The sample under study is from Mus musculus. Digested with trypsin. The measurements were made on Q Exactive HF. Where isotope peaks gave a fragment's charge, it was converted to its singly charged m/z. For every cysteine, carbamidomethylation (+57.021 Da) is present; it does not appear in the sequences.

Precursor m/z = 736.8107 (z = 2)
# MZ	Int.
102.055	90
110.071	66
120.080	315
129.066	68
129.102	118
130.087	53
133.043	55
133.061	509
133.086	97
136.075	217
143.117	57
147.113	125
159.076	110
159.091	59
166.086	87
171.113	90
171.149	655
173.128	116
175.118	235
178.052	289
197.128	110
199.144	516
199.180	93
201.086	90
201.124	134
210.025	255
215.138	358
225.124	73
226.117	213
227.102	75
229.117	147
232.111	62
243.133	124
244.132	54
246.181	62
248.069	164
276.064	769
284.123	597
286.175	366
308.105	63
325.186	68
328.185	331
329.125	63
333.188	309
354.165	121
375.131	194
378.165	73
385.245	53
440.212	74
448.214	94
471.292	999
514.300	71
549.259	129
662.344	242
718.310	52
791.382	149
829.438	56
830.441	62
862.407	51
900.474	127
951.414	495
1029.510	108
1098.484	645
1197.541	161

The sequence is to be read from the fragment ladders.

The neutral mass calculated from the precursor m/z 736.8107 and charge 2+ is 1471.607 Da.

y series, read from the C-terminus, beginning at water plus a proton (19.018):
y1 175.118: +156.100 = R
y3 333.188: +158.070 = tentatively A + S, or G + T, order unknown
y4 448.214: +115.026 = D
y5 549.259: +101.045 = T
y6 662.344: +113.085 = L/I
y7 791.382: +129.038 = E
y8 951.414: +160.032 = C(+57.02)
y9 1098.484: +147.070 = F
y10 1197.541: +99.057 = V
Gap from the last y ion to MH+: 275.07 = tentatively C(+57.02) + D, order unknown

From the N-terminus, the b series, with one proton (1.007) as its origin:
b2 276.064: +275.057 = tentatively C(+57.02) + D, order unknown
b3 375.131: +99.067 = V

The steps fix <gap 275.057>VFCELTD<gap 158.070>R, where a mass stands for residues that they leave open. I and L are not distinguished.

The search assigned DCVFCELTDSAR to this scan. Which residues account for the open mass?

Gap 275.057 -> DC[Carbamidomethyl] (275.058)
Gap 158.070 -> SA (158.069)
Its calculated mass is 1471.607 Da, and the precursor gives 1471.607.

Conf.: 99%
Fragment assignments:
175.118  y1
333.188  y3
448.214  y4
549.259  y5
662.344  y6
791.382  y7
951.414  y8
1098.484  y9
1197.541  y10
276.064  b2
375.131  b3
248.069  a2
102.055  Imm-E
120.080  Imm-F
133.043  Imm-C(cam)